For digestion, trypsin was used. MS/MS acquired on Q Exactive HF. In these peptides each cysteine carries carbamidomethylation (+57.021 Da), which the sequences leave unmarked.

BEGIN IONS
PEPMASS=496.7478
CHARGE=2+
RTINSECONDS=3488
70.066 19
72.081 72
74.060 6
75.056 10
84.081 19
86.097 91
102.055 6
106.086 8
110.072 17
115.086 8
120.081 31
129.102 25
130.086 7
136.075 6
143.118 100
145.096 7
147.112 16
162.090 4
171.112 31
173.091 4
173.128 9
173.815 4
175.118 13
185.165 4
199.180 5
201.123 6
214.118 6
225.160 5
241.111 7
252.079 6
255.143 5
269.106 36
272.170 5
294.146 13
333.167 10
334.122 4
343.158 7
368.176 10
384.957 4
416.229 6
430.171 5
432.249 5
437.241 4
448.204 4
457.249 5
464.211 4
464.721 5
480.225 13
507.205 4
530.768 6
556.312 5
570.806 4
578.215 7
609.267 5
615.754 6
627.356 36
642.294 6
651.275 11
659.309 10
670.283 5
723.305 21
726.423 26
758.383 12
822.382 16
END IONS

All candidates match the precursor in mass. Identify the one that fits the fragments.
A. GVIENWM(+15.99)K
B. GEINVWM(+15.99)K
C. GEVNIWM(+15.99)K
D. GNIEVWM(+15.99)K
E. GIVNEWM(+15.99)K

Answer: E
A count of matched b and y ions gives 4 for A, 3 for B, 3 for C, 3 for D and 7 for E.

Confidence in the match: 99%
Fragment ions:
a2 143.12
imm(L/I) 86.10
imm(V) 72.08
b2 171.11
y1-H2O 129.10
y5 723.31
imm(K-NH3) 84.08
y1 147.11
y6 822.38
y2 294.15
y3 480.23
y6-CH4SO 758.38
y5-CH4SO 659.31
y1-NH3 130.09
int VNE 343.16
imm(E) 102.06
int VN 214.12
y3-CH4SO 416.23
y4 609.27
int NEW 430.17
int WM(+15.99) 334.12